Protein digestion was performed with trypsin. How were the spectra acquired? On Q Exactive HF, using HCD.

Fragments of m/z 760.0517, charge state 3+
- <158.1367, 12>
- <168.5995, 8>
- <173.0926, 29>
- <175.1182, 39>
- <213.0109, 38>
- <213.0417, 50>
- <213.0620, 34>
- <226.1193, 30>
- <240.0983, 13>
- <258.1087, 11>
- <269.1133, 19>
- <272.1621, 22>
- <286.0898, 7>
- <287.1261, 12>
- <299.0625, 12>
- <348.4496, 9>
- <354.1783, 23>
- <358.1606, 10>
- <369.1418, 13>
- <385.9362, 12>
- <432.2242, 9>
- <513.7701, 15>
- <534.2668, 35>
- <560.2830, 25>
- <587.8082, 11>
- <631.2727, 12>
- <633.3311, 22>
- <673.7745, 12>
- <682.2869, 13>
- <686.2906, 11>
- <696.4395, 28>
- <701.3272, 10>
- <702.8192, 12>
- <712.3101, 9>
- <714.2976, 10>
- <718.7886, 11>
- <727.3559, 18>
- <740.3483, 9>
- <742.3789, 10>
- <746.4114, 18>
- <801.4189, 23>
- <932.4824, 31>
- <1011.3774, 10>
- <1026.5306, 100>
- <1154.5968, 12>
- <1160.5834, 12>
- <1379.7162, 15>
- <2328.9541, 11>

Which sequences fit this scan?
{"TAVIEQEQPQQPQQLQEQR": "99%"}

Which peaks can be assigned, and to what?
b2 at 173.0926, y1 at 175.1182, b3 at 272.1621, int(QPQ) at 354.1783, y3 at 432.2242, y8(2+) at 513.7701, y4 at 560.2830, y6 at 801.4189, y8 at 1026.5306, y9 at 1154.5968, y11 at 1379.7162